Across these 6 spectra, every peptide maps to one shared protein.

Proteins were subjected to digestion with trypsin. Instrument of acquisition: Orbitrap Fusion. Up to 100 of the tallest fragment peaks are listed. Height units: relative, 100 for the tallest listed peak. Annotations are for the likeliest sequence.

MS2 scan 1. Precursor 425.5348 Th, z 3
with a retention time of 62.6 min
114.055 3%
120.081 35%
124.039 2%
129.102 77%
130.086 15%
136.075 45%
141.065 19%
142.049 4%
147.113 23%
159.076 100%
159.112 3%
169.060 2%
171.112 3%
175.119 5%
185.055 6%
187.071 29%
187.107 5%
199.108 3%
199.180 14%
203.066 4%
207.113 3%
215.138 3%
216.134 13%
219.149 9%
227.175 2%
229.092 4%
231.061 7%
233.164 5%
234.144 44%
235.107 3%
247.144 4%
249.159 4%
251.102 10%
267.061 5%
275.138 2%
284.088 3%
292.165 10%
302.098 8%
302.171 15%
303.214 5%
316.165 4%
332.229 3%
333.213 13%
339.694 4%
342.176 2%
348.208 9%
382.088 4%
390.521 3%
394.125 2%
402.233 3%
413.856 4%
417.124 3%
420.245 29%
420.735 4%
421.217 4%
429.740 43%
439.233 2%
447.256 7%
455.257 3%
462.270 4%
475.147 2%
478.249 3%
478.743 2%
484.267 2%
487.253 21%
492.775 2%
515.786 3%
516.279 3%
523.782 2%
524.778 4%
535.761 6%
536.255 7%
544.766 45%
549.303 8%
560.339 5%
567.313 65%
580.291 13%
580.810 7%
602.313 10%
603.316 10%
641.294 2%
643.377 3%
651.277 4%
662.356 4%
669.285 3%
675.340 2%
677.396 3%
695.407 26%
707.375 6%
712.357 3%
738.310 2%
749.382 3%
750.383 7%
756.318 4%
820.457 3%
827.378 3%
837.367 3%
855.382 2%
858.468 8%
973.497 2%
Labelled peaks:
- 147.113: y1+ +K
- 234.144: y2+ +S
- 333.213: y3+ +V
- 420.245: y4+ +S
- 567.313: y5+ +F
- 695.407: y6+ +K
- 348.208: y6++
- 858.468: y7+ +Y
- 429.740: y7++
- 973.497: y8+ +D
- 487.253: y8++
- 544.766: y9++ +D
- 187.071: b2+ +DA
- 302.098: b3+ +D
- 417.124: b4+ +D
- 129.102: y1-H2O+
- 130.086: y1-NH3+
- 216.134: y2-H2O+
- 402.233: y4-H2O+
- 549.303: y5-H2O+
- 677.396: y6-H2O+
- 339.694: y6-NH3++
- 420.735: y7-H2O++
- 478.249: y8-H2O++
- 478.743: y8-NH3++
- 535.761: y9-H2O++
- 536.255: y9-NH3++
- 169.060: b2-H2O+
- 284.088: b3-H2O+
- 159.076: a2+
- 159.112: internal SV-CO
- 187.107: internal SV
- 203.066: internal DD-CO
- 207.113: internal FS-CO
- 231.061: internal DD
- 235.107: internal FS
- 292.165: internal YK
- 394.125: internal DDY
- 439.233: internal YKF
- 462.270: internal KFSV
- 120.081: immonium F
- 136.075: immonium Y
Proposed peptide: DADDYKFSVSK, probability 99%

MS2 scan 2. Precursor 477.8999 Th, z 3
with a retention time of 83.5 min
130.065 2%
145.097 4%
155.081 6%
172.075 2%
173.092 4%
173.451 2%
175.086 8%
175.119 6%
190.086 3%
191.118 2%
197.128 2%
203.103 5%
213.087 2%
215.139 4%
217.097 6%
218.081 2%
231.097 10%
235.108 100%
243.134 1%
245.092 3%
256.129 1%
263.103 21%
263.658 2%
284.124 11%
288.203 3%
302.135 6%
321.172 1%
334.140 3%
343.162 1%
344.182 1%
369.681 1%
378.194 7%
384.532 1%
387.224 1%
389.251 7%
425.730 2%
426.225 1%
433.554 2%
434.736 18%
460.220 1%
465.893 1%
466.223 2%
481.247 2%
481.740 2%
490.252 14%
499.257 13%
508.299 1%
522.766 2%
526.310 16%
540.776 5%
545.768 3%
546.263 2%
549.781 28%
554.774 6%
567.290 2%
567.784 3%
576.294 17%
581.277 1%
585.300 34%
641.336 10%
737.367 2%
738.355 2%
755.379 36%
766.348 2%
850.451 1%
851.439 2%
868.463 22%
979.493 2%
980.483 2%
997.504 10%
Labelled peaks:
- 175.119: y1+ +R
- 288.203: y2+ +I
- 389.251: y3+ +T
- 526.310: y4+ +H
- 263.658: y4++
- 641.336: y5+ +D
- 321.172: y5++
- 755.379: y6+ +N
- 378.194: y6++
- 868.463: y7+ +I
- 434.736: y7++
- 997.504: y8+ +E
- 499.257: y8++
- 549.781: y9++ +T
- 585.300: y10++ +A
- 263.103: b2+ +DF
- 334.140: b3+ +A
- 508.299: y4-H2O+
- 737.367: y6-H2O+
- 738.355: y6-NH3+
- 369.681: y6-NH3++
- 850.451: y7-H2O+
- 851.439: y7-NH3+
- 425.730: y7-H2O++
- 426.225: y7-NH3++
- 979.493: y8-H2O+
- 980.483: y8-NH3+
- 490.252: y8-H2O++
- 540.776: y9-H2O++
- 576.294: y10-H2O++
- 245.092: b2-H2O+
- 235.108: a2+
- 145.097: internal AT-CO
- 155.081: internal AT-H2O
- 173.092: internal AT
- 197.128: internal TI-H2O
- 203.103: internal TE-CO
- 213.087: internal TE-H2O
- 215.139: internal TI
- 231.097: internal TE
- 243.134: internal EI
- 284.124: internal ATE-H2O
- 302.135: internal ATE
- 343.162: internal IND
- 344.182: internal TEI
Proposed peptide: DFATEINDHTIR, probability 99%

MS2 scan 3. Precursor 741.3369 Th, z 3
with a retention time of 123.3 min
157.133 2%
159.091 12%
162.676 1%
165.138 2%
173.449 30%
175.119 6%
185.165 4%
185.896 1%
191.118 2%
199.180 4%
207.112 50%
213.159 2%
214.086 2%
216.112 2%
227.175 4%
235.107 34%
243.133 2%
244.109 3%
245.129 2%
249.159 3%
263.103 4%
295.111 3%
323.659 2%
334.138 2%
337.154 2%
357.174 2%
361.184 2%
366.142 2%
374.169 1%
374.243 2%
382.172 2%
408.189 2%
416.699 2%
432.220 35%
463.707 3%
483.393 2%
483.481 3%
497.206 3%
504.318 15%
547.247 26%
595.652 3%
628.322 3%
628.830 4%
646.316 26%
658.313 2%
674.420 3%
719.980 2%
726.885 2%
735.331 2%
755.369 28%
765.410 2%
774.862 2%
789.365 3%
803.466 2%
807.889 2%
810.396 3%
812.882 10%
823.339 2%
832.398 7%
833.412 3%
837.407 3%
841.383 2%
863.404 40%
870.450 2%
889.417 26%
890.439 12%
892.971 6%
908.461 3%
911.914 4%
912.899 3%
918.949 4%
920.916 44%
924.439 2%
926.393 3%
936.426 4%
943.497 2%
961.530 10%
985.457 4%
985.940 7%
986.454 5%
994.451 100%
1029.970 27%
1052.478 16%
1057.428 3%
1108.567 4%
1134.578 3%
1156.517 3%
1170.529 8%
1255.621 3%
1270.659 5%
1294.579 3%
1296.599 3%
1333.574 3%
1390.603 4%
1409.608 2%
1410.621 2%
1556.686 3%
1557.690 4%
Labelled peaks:
- 175.119: y1+ +R
- 361.184: y3+ +GE
- 432.220: y4+ +A
- 547.247: y5+ +D
- 646.316: y6+ +V
- 323.659: y6++
- 832.398: y7+ +W
- 416.699: y7++
- 889.417: y8+ +G
- 1052.478: y9+ +Y
- 1296.599: y11+ +ML
- 755.369: y13++ +GR
- 812.882: y14++ +D
- 863.404: y15++ +T
- 920.916: y16++ +D
- 994.451: y17++ +F
- 1029.970: y18++ +A
- 235.107: b2+ +YA
- 382.172: b3+ +F
- 497.206: b4+ +D
- 926.393: b8+
- 463.707: b8++
- 1057.428: b9+ +M
- 1170.529: b10+ +L
- 1333.574: b11+ +Y
- 1390.603: b12+ +G
- 408.189: y7-NH3++
- 911.914: y16-H2O++
- 985.457: y17-H2O++
- 985.940: y17-NH3++
- 207.112: a2+
- 735.331: prec-H2O+++
- 216.112: internal GW-CO
- 244.109: internal GW
- 245.129: internal ML
- 263.103: internal FD
- 334.138: internal AFD
- 159.091: immonium W
Proposed peptide: YAFDTDGRMLYGWVDAGER, probability 99%

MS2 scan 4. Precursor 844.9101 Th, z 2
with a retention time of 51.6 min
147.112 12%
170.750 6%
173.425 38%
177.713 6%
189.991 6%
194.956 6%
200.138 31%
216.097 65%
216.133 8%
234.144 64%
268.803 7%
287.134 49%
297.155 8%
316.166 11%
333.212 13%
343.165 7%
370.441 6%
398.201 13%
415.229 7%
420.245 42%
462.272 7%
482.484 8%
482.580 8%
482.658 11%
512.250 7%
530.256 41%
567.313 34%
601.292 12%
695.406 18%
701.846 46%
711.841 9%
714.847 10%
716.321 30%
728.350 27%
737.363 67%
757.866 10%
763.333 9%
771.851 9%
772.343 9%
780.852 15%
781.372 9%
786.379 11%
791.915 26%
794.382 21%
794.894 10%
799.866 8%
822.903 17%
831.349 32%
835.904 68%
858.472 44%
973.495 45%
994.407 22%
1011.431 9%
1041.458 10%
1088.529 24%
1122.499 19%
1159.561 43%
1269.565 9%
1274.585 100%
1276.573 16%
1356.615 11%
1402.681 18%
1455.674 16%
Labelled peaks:
- 147.112: y1+ +K
- 234.144: y2+ +S
- 333.212: y3+ +V
- 420.245: y4+ +S
- 567.313: y5+ +F
- 695.406: y6+ +K
- 858.472: y7+ +Y
- 973.495: y8+ +D
- 1088.529: y9+ +D
- 1159.561: y10+ +A
- 1274.585: y11+ +D
- 1402.681: y12+ +K
- 701.846: y12++
- 737.363: y13++ +A
- 794.382: y14++ +N
- 216.097: b2+ +TN
- 287.134: b3+ +A
- 415.229: b4+ +K
- 530.256: b5+ +D
- 601.292: b6+ +A
- 716.321: b7+ +D
- 831.349: b8+ +D
- 994.407: b9+ +Y
- 1122.499: b10+ +K
- 1269.565: b11+ +F
- 1356.615: b12+ +S
- 1455.674: b13+ +V
- 771.851: b14++ +S
- 216.133: y2-H2O+
- 398.201: b4-NH3+
- 512.250: b5-H2O+
- 763.333: b14-NH3++
- 835.904: prec-H2O++
- 200.138: internal AK
- 462.272: internal KFSV
Proposed peptide: TNAKDADDYKFSVSK, probability 99%

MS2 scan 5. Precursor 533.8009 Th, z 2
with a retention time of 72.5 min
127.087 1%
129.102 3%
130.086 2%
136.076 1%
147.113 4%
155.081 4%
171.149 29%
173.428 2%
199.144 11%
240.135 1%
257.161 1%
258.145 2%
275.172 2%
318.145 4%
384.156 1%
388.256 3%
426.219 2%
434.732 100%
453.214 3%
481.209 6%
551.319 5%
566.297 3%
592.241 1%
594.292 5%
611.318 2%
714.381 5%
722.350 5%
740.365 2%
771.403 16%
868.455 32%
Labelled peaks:
- 147.113: y1+ +K
- 275.172: y2+ +Q
- 388.256: y3+ +L
- 551.319: y4+ +Y
- 714.381: y5+ +Y
- 771.403: y6+ +G
- 868.455: y7+ +P
- 434.732: y7++
- 199.144: b2+ +VV
- 129.102: y1-H2O+
- 130.086: y1-NH3+
- 257.161: y2-H2O+
- 258.145: y2-NH3+
- 426.219: y7-NH3++
- 171.149: a2+
- 127.087: internal PG-CO
- 155.081: internal PG
- 318.145: internal PGY
- 384.156: internal GYY
- 481.209: internal PGYY
- 594.292: internal PGYYL
- 722.350: internal PGYYLQ
- 136.076: immonium Y
Proposed peptide: VVPGYYLQK, probability 99%

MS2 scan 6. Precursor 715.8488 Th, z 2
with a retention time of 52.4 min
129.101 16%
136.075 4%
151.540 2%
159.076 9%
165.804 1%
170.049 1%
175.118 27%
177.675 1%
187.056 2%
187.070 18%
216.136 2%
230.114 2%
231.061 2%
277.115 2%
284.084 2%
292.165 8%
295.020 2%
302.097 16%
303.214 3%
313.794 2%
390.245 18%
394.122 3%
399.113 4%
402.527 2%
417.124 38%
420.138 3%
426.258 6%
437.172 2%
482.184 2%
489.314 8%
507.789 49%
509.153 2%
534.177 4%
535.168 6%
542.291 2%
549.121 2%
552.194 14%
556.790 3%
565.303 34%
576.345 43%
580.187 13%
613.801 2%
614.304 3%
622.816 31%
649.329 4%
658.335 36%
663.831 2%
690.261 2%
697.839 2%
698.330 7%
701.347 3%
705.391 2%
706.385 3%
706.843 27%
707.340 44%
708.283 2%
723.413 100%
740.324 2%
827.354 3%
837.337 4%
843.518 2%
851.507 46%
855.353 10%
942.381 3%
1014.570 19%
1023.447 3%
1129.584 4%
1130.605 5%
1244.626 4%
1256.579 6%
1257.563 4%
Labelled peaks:
- 175.118: y1+ +R
- 303.214: y2+ +K
- 390.245: y3+ +S
- 489.314: y4+ +V
- 576.345: y5+ +S
- 723.413: y6+ +F
- 851.507: y7+ +K
- 426.258: y7++
- 1014.570: y8+ +Y
- 507.789: y8++
- 565.303: y9++ +D
- 1244.626: y10+ +D
- 622.816: y10++
- 658.335: y11++ +A
- 187.070: b2+ +DA
- 302.097: b3+ +D
- 417.124: b4+ +D
- 580.187: b5+ +Y
- 708.283: b6+ +K
- 855.353: b7+ +F
- 942.381: b8+ +S
- 1256.579: b11+ +VSK
- 706.385: y6-NH3+
- 556.790: y9-NH3++
- 614.304: y10-NH3++
- 649.329: y11-H2O++
- 284.084: b3-H2O+
- 399.113: b4-H2O+
- 837.337: b7-H2O+
- 1023.447: b9-H2O+
- 159.076: a2+
- 552.194: a5+
- 827.354: a7+
- 706.843: prec-H2O++
- 707.340: prec-NH3++
- 231.061: internal DD
- 292.165: internal YK
- 394.122: internal DDY
- 136.075: immonium Y
Proposed peptide: DADDYKFSVSKR, probability 99%

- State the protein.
  Cell wall-binding repeat protein (CLOSTASPAR_06705, C0DBP8, [Clostridium] asparagiforme).

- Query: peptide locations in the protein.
  YAFDTDGRMLYGWVDAGER (96-114), VVPGYYLQK (246-254), DFATEINDHTIR (337-348), TNAKDADDYKFSVSK (477-491), DADDYKFSVSK (481-491), DADDYKFSVSKR (481-492).

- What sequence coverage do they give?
  56 of 501 residues, which is 11%.